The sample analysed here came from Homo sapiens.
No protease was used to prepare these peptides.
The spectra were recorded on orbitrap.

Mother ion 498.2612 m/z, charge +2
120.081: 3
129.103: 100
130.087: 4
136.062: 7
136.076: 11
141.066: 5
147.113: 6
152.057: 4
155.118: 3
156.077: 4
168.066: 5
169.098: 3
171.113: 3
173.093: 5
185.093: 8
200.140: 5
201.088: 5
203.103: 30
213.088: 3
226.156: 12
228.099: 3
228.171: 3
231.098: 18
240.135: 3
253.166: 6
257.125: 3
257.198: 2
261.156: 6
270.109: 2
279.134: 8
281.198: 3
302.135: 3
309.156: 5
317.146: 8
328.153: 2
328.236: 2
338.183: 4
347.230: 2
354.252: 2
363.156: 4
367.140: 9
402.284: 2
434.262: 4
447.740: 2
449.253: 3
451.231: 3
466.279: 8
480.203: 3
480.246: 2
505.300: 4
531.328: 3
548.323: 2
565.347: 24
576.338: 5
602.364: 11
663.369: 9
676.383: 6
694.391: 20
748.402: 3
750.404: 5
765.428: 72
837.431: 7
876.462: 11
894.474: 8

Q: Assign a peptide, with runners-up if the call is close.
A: TEAEVKRY
Reliability: near certain

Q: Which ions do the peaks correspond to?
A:
765.428,y6
203.103,a2
565.347,y4
694.391,y5
231.098,b2
876.462,y7-H2O
136.076,imm. Y
894.474,y7
466.279,y3
676.383,y5-H2O
173.093,int(EA-CO)
201.088,int(EA)
338.183,y2
748.402,y6-NH3
302.135,b3
213.088,b2-H2O
449.253,y3-NH3
228.171,int(VK)
548.323,y4-NH3
447.740,y7++

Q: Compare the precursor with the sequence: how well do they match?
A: Calculated m/z 498.2615 implies an error of -0.5 ppm.

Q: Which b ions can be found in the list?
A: b2 and b3.